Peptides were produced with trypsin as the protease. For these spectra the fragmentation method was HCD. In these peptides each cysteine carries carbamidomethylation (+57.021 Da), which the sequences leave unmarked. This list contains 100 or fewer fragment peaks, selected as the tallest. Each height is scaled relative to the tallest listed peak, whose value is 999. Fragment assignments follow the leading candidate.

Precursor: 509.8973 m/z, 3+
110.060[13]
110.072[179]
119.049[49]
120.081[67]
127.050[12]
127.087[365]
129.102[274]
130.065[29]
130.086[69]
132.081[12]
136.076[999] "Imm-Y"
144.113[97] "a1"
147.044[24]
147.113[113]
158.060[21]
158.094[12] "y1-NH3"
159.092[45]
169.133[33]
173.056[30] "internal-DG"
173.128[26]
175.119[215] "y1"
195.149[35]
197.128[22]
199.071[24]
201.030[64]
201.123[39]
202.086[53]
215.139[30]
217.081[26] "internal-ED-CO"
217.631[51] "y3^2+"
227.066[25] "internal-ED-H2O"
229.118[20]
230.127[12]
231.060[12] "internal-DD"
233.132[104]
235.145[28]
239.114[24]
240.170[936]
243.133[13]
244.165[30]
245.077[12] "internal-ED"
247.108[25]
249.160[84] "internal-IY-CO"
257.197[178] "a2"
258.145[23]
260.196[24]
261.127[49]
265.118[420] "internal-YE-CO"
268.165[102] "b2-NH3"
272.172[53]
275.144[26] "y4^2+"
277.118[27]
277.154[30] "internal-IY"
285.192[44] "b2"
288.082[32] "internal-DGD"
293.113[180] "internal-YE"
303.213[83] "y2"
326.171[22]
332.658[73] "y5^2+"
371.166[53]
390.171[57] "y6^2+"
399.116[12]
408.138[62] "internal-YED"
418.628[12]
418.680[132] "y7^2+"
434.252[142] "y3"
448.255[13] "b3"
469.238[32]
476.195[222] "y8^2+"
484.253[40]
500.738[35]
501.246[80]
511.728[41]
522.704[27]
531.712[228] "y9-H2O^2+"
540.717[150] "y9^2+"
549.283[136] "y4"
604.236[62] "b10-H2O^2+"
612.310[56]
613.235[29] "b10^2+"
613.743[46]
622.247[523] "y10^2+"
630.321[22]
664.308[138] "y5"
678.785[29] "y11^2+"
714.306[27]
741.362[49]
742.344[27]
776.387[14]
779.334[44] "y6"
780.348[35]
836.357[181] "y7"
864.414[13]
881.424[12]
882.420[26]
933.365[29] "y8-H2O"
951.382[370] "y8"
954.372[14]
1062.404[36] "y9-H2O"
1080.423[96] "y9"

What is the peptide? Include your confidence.
(carb)-KIYEDGDDDMKR
Confidence: high, 95%

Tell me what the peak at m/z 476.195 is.
At m/z 476.195: y8^2+, corresponding to the last 8 residues (DGDDDMKR), charge 2+.